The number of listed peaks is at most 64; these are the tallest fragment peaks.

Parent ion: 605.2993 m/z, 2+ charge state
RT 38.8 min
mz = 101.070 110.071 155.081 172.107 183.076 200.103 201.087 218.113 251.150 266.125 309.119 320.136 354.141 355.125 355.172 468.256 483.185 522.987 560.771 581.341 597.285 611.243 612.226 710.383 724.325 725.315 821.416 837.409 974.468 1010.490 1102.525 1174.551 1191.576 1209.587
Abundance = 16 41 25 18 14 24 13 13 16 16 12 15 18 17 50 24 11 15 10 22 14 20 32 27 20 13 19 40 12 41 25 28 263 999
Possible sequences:
1) QAGDQELLHQA	secure
Modifications: none | Elemental formula: C50H80N16O19 | Monoisotopic mass: 1208.5786 Da | Precursor mass error: +4.5 ppm | Share of listed intensity explained: 79% | Backbone bonds with an ion: 7 of 10 | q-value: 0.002 | Protein's organism: Homo sapiens | Precursor neutral mass: 1208.584 Da | Stretches of unproven order: Q1-A2, G3-Q5
Assignments:
- 101.070: a1
- 110.071: imm(H)
- 172.107: a2
- 183.076: b2-NH3
- 200.103: b2
- 201.087: y2-NH3
- 218.113: y2
- 354.141: b4-H2O
- 355.125: b4-NH3
- 355.172: y3
- 468.256: y4
- 483.185: b5-NH3
- 560.771: b10 2+
- 581.341: y5
- 611.243: b6-H2O
- 612.226: b6-NH3
- 710.383: y6
- 724.325: b7-H2O
- 725.315: b7-NH3
- 821.416: y7-NH3
- 837.409: b8-H2O
- 974.468: b9-H2O
- 1010.490: y9
- 1102.525: b10-H2O
- 1209.587: precursor

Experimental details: Derived from Homo sapiens. Experimental condition: run type: fraction series; strain: SK-N-MC expressing HLA-A*02:01; material: cells; health: Ewing sarcoma; treatment: untreated; extract: HLA class I peptides (bb7.2 immunoprecipitation); fraction: 3. Keep in mind that nobody digested this sample with a protease before measuring it. The experiment used Orbitrap Fusion as its mass spectrometer.